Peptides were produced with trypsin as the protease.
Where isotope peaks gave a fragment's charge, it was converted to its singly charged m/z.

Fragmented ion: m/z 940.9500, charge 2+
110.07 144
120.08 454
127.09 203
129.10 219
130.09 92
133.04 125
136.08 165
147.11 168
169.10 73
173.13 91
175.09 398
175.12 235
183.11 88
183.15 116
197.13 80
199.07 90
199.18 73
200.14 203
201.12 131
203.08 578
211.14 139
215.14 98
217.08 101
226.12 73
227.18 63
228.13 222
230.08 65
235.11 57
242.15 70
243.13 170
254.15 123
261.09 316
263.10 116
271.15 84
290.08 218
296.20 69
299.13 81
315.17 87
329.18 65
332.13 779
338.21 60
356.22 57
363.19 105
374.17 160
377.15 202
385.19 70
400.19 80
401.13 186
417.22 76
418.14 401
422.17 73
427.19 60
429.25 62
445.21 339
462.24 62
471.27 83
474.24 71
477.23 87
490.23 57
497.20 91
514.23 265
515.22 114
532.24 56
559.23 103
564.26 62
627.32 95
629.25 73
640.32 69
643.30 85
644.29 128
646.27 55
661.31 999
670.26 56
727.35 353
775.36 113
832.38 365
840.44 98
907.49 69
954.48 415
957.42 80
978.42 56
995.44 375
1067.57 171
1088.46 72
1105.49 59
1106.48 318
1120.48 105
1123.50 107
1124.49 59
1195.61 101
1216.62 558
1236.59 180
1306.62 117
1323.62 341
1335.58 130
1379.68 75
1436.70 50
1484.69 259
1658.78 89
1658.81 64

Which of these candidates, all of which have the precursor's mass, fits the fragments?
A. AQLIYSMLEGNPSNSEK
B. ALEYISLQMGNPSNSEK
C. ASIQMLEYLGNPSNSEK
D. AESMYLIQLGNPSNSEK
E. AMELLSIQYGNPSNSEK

The peptide is AMELLSIQYGNPSNSEK (E). Matched ions (b and y): 7 for A, 7 for B, 7 for C, 7 for D and 15 for E.

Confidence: 0.90
Annotation: 129.10 y1-H2O; 130.09 y1-NH3; 136.08 immonium Y; 147.11 y1; 175.09 a2; 203.08 b2; 299.13 int NPS; 329.18 int SIQ; 332.13 b3; 363.19 y3; 374.17 int MEL; 417.22 a4; 445.21 b4; 462.24 int IQYG; 477.23 y4; 564.26 y5; 627.32 b6-H2O; 643.30 y6-H2O; 644.29 y6-NH3; 661.31 y6; 775.36 y7; 832.38 y8; 978.42 y9-NH3; 995.44 y9; 1105.49 y10-H2O; 1106.48 y10-NH3; 1123.50 y10; 1236.59 y11; 1323.62 y12; 1436.70 y13